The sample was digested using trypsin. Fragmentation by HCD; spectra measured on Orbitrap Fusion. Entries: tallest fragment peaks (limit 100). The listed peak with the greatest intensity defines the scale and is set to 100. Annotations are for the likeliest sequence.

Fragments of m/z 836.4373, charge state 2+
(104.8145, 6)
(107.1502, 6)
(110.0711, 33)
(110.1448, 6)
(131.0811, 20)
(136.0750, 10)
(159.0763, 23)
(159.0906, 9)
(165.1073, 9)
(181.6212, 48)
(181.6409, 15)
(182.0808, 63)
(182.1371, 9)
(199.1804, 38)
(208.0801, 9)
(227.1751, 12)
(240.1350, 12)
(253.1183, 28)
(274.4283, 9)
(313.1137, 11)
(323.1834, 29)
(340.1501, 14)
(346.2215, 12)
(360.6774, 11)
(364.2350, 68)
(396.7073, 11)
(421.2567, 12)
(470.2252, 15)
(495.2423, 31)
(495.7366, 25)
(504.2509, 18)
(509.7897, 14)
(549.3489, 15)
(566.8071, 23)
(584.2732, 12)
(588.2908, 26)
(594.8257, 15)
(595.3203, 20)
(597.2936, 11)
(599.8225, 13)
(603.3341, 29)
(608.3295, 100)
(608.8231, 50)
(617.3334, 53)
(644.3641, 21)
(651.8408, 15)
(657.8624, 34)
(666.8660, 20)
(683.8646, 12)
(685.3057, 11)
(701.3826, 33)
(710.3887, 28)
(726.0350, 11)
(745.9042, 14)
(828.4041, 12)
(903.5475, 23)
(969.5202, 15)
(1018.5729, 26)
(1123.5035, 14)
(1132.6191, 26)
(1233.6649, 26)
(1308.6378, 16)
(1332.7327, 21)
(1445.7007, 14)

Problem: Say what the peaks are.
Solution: {"y1 +Y": 182.0808, "y2 +A": 253.1183, "y3 +S": 340.1501, "y13": 1308.6378, "y14 +H": 1445.7007, "b2 +II": 227.1751, "b3 +H": 364.2350, "b4 +G": 421.2567, "b5 +K": 549.3489, "b9": 903.5475, "b10 +D": 1018.5729, "b10++": 509.7897, "b11 +N": 1132.6191, "b11++": 566.8071, "b12 +T": 1233.6649, "b12++": 617.3334, "b13 +V": 1332.7327, "b13++": 666.8660, "b14++ +S": 710.3887, "b15++ +A": 745.9042, "b3-H2O": 346.2215, "b12-H2O++": 608.3295, "b12-NH3++": 608.8231, "b13-H2O++": 657.8624, "b14-H2O++": 701.3826, "a2": 199.1804, "int(SA-CO)": 131.0811, "int(SA)": 159.0763, "int(HGK)": 323.1834, "int(PSGID)": 470.2252, "imm H": 110.0711, "imm Y": 136.0750}

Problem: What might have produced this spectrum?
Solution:
1) IIHGKPSGIDNTVSAY | high

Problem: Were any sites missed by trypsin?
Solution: Missed cleavages: none.

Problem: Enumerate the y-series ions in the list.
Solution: y1, y2, y3, y13 and y14.

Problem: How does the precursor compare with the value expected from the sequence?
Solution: Referenced to the computed m/z of 836.4387, the error is -1.6 ppm.